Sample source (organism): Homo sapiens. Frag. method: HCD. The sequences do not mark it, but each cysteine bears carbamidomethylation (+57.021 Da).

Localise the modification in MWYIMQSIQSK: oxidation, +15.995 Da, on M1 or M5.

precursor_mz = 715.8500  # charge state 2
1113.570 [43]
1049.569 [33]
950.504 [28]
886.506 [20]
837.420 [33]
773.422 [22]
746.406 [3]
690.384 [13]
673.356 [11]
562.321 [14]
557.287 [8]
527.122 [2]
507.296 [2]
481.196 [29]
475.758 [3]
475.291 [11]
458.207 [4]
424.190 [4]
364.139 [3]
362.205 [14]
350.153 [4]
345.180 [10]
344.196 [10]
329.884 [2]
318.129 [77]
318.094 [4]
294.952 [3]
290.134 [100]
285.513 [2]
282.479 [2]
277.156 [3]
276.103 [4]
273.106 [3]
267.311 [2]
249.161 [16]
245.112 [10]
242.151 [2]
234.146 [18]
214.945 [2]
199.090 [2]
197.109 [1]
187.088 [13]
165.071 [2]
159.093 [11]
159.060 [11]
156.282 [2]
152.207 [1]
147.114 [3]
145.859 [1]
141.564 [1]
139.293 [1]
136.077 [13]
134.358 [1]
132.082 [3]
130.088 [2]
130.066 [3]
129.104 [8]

The modification resides on M5; written in full, MWYIM(ox)QSIQSK. Looking at b2 at 318.129, y7 at 837.420 and y9 at 1113.570, the match is with M5, not with M1.

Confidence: 99%
Explained peaks: y1 147.114, y2 234.146, y3 362.205, y4 475.291, y5 562.321, y6 690.384, y7 837.420, y8 950.504, y8^2 475.758, y9 1113.570, y9^2 557.287, b2 318.129, b3 481.196, y1-H2O 129.104, y1-NH3 130.088, y3-H2O 344.196, y3-NH3 345.180, y6-NH3 673.356, y7-CH4SO 773.422, y8-CH4SO 886.506, y9-CH4SO 1049.569, a2 290.134, internal IQ 242.151, internal YI-CO 249.161, internal M(ox)Q 276.103, internal YI 277.156, internal WY 350.153, internal YIM(ox) 424.190, immonium Y 136.077, immonium W 159.093